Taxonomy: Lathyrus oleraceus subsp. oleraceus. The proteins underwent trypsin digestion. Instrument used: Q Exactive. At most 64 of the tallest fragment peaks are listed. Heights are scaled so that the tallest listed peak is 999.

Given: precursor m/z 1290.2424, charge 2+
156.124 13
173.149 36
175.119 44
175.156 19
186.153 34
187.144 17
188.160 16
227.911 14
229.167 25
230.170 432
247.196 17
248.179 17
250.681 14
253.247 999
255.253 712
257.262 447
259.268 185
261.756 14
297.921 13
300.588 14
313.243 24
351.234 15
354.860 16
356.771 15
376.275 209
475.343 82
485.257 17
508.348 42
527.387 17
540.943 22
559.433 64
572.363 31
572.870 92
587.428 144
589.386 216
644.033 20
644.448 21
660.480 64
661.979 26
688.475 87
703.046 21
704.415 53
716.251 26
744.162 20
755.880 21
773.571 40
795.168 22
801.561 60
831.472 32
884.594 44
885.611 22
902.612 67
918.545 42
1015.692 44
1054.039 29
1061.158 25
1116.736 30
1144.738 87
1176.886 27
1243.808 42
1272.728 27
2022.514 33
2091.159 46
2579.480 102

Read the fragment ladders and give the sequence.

The precursor sits at m/z 1290.2424 with charge 2+, so the neutral mass is 2578.470 Da.

y series, read from the C-terminus, starting from water plus a proton (19.018):
y1 376.275: +357.257 = K(+229.16)
y2 475.343: +99.068 = V
y3 589.386: +114.043 = N
y4 704.415: +115.029 = D
y6 918.545: +214.130 = possibly L/I + T
Subtracting the last y ion from MH+: 1660.93 = a stretch that the mass alone does not identify

The b series goes from the N-terminus, and its starting value is a proton (1.007):
b1 587.428: +586.421 = K(+229.16) with the terminal +229.16
b2 688.475: +101.047 = T
b3 801.561: +113.086 = L/I
b4 902.612: +101.051 = T
b5 1015.692: +113.080 = L/I
b6 1144.738: +129.046 = E
b7 1243.808: +99.070 = V

Between the cleavages of b 1243.808 and y 918.545, by the precursor mass: 418.13 = a stretch that the mass alone does not identify

What the steps support is [TMT6plex]-K[TMT6plex]TLTLEV[418.13 Da][214.130 Da]DNVK[TMT6plex]; they leave the rest open. L = Leu or Ile.

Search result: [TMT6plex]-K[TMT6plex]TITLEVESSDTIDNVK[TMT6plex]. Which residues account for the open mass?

ESSD accounts for the 418.13 gap (calc. 418.134).
TI accounts for the 214.130 gap (calc. 214.132).
The peptide's calculated mass is 2578.467 Da.

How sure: 99%
Matched peaks:
  230.170 cleaved tag
  589.386 y3
  376.275 y1
  587.428 b1
  2579.480 prec
  1144.738 b6
  688.475 b2
  475.343 y2
  902.612 b4
  660.480 a2
  559.433 a1
  801.561 b3
  704.415 y4
  884.594 b4-H2O
  1015.692 b5
  918.545 y6
  1243.808 b7
  773.571 a3
  831.472 b11^2
  572.363 y3-NH3
  1116.736 a6